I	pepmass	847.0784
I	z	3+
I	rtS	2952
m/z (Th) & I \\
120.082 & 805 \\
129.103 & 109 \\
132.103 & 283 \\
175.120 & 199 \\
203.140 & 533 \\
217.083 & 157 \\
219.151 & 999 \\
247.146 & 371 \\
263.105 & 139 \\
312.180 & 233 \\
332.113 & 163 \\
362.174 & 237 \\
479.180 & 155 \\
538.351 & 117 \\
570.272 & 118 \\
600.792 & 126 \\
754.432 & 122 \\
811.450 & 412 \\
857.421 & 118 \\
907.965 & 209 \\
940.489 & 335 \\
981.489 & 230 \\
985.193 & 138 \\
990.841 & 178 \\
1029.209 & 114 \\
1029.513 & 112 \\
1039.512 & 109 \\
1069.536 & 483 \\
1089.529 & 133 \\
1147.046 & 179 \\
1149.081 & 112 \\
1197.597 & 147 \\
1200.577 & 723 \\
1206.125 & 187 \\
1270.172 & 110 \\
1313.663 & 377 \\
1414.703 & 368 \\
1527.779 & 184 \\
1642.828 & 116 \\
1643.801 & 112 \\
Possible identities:
1. VFDTDFTADLTIMEEGSELIHR (confidence 99%)
Molecular formula: C111H171N27O39S
Monoisotopic mass: 2538.1948 Da
Cleavages seen: 15 of 21
Residues the ladder does not order: V1-F2, T4-D5, T7-A8, D9-L10, S17-E18
Peak labels: 120.08 immonium F, 175.12 y_1, 217.08 DT internal, 219.15 a_2, 247.15 b_2, 263.11 FD internal, 312.18 y_2, 332.11 DTD internal, 362.17 b_3, 479.18 FDTD internal, 538.35 y_4, 600.79 y_10^2, 754.43 y_6, 811.45 y_7, 907.97 y_16^2, 940.49 y_8, 981.49 y_17^2, 1069.54 y_9, 1089.53 y_19^2, 1147.05 y_20^2, 1200.58 y_10, 1313.66 y_11, 1414.70 y_12, 1642.83 y_14

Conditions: The sample was taken from Desulfofundulus sp. TPOSR. Cell pellets sonicated in Tris-HCl, reduced (DTT), denatured (urea), alkylated (acrylamide), protein aggregation capture on magnetic beads, trypsin digestion, C8 cleanup; nanoLC C18 50 min gradient, Orbitrap Exploris 480 MS/MS, label-free quantification. Conditions of this sample: strain: TPOSR (DSM 110707); genome: GCF_011393055.1; material: cells; treatment: methanol (20 mM) as electron donor; time: mid-exponential phase. The digestion used trypsin. Fragmentation was carried out by HCD, with Orbitrap Exploris 480 as the instrument.